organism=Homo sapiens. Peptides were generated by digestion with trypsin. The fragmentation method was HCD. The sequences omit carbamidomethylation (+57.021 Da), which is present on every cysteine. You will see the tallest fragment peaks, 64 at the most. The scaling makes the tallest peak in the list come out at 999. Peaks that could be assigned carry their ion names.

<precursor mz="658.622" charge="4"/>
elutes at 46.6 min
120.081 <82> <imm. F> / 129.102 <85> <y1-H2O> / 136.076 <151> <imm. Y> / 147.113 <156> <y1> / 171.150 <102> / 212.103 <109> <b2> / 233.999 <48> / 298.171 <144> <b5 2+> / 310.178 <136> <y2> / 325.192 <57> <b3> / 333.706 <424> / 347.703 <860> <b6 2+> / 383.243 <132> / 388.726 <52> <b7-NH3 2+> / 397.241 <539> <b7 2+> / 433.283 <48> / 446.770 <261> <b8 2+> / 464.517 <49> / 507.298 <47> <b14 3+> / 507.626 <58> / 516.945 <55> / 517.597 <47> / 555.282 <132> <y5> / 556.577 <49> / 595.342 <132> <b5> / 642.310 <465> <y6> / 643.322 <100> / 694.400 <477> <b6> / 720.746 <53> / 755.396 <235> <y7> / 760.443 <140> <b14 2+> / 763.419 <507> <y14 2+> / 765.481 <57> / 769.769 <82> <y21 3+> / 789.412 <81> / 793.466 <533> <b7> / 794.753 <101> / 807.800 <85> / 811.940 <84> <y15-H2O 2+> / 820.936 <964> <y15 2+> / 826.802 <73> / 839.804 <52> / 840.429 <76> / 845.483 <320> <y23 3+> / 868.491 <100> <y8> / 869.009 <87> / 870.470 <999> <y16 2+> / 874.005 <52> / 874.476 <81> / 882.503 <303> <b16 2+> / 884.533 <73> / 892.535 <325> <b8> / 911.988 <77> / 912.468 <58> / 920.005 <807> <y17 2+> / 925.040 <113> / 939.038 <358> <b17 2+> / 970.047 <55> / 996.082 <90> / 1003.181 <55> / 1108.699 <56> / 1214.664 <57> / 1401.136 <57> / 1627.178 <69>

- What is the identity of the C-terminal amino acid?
  Lysine (K)

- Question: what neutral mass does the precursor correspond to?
  2630.459 Da; that is (m/z − 1.00728) times 4.

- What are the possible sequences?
  * PNIRNVVVVDGVRTPFLLSGTSYK [high]

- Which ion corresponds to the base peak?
  The ion y16 2+ accounts for m/z 870.470: the last 16 residues (VDGVRTPFLLSGTSYK), charge 2+.

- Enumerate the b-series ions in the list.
  b2, b3, b5, b6, b7, b8, b14, b16 and b17.

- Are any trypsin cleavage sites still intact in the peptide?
  Missed after R4 and R13; count 2.

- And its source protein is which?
  Trifunctional enzyme subunit beta, mitochondrial (HADHB, P55084), residues 49 to 72.